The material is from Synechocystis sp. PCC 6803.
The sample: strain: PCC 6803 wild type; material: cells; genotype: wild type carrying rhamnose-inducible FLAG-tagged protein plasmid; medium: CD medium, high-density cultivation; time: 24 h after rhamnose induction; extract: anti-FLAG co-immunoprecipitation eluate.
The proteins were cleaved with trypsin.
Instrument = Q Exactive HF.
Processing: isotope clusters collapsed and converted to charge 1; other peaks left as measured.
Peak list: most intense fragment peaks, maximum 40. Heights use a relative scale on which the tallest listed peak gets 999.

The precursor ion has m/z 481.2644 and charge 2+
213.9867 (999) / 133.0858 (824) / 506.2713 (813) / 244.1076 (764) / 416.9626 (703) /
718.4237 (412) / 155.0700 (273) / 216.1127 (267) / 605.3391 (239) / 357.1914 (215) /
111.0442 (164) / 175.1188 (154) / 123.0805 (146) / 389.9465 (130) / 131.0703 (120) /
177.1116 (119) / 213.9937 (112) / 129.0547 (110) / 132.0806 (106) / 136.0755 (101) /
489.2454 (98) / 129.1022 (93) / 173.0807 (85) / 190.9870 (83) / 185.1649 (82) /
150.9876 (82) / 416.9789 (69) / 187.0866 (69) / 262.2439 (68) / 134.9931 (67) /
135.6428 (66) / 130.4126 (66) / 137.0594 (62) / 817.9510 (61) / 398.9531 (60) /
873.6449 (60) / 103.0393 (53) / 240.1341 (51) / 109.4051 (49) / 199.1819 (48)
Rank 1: GWLVPAYR - 0.95
Modified residues: none; Chemical formula: C47H68N12O10; Theoretical neutral mass: 960.5181 Da; Precursor mass error: -4.0 ppm; Intensity explained: 38%; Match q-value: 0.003; From protein: Glutamate decarboxylase (gad, P73043); Protein positions: 405-412; Organism: Synechocystis sp.
Annotation: y4 at 506.2713, b2 at 244.1076, y6 at 718.4237, a2 at 216.1127, y5 at 605.3391, b3 at 357.1914, y1 at 175.1188, imm(Y) at 136.0755, y4-NH3 at 489.2454